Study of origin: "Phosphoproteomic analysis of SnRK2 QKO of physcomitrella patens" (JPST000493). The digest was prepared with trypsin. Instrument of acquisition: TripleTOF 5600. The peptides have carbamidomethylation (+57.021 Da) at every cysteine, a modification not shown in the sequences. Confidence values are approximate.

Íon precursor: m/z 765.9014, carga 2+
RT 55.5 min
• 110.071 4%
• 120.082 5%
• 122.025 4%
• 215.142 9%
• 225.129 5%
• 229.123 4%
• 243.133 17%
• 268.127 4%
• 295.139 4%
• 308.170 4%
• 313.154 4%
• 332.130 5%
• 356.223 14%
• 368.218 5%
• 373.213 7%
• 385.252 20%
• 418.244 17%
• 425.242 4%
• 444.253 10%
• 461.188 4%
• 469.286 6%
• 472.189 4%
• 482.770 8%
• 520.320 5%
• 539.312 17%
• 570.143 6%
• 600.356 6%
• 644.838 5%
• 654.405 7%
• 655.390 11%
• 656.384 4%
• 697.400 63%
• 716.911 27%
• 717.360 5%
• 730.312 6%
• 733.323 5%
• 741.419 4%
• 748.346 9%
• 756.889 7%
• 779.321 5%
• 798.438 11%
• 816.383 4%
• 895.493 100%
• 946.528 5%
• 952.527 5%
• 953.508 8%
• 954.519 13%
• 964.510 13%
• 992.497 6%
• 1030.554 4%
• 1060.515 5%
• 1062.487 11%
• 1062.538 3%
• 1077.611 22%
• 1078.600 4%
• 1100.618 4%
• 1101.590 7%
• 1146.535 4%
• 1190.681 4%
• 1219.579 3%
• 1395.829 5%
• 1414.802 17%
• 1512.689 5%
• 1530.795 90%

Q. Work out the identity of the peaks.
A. 385.25 is y3 +PIR, 600.36 is y5 +SQ, 697.40 is y6 +P, 798.44 is y7 +T, 895.49 is y8 +P, 1062.49 is y9 +S[+79.9663], 644.84 is y11^2 +LL, 243.13 is b2 +EL, 356.22 is b3 +L, 1146.54 is b10, 964.51 is y9-H3PO4, 482.77 is y9-H3PO4^2, 1077.61 is y10-H3PO4, 539.31 is y10-H3PO4^2, 1190.68 is y11-H3PO4, 816.38 is b7-H2O, 215.14 is a2, 716.91 is precursor-H3PO4^2, 756.89 is precursor-H2O^2, 1530.80 is precursor

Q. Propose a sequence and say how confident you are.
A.
1. ELLLS[+79.9663]PTPSQPIR, probability 0.99

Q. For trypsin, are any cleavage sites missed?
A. None.

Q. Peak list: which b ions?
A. b2, b3 and b10.

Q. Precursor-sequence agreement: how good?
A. Theory gives m/z 765.9000; the error is then +1.8 ppm.